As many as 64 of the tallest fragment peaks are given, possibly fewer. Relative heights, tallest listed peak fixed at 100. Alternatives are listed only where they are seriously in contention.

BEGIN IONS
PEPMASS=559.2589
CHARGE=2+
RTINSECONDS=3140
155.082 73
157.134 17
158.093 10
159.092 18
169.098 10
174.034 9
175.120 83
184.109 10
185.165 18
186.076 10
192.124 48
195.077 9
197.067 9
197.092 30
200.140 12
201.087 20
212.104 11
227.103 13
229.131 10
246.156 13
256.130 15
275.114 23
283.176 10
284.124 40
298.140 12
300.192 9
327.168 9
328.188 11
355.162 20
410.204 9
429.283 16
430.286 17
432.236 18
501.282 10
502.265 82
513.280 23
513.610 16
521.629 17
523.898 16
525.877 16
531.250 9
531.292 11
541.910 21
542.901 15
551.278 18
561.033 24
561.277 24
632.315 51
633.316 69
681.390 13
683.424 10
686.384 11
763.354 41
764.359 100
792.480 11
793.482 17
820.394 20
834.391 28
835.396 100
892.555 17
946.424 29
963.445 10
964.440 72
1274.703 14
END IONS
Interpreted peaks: 175.120 y1 +R, 246.156 y2 +A, 432.236 y3 +W, 561.277 y4 +E, 632.315 y5 +A, 763.354 y6 +M, 834.391 y7 +A, 963.445 y8 +E, 155.082 b2 +GP, 284.124 b3 +E, 355.162 b4 +A, 158.093 y1-NH3, 229.131 y2-NH3, 946.424 y8-NH3, 256.130 a3, 327.168 a4, 298.140 int PEA, 159.092 imm(W)
Matches:
* GPEAMAEWAR (almost certain, 99%)
Mods: none | Precursor mass error: +0.9 ppm | Taxon: Chlamydomonas reinhardtii

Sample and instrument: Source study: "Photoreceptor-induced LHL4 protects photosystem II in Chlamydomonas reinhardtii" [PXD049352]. Species of origin: Chlamydomonas reinhardtii. Digestion protease: trypsin. The measurements were made on Orbitrap Exploris 480.